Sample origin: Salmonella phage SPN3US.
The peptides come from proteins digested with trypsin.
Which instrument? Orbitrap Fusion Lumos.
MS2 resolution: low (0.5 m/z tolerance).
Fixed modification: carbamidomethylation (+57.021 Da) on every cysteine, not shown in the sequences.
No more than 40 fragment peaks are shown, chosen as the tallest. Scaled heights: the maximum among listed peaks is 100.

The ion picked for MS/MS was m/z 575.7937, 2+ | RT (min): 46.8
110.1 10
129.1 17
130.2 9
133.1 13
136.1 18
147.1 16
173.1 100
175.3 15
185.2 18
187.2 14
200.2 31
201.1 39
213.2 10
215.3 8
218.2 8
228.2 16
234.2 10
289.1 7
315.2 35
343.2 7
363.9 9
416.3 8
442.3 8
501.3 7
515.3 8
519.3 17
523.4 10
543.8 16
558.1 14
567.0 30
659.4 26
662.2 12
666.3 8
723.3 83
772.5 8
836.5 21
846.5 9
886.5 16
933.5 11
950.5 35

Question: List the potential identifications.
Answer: SLNLGM(+15.99)TEAAK [near certain]

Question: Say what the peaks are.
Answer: 129.1 (y1-H2O) | 147.1 (y1) | 173.1 (a2) | 200.2 (y2-H2O) | 201.1 (b2) | 218.2 (y2) | 289.1 (y3) | 315.2 (b3) | 501.3 (y5-H2O) | 519.3 (y5) | 523.4 (y10-H2O++) | 567.0 (precursor-H2O++) | 666.3 (y6) | 723.3 (y7) | 836.5 (y8) | 933.5 (b9) | 950.5 (y9)

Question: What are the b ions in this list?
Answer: b2, b3 and b9.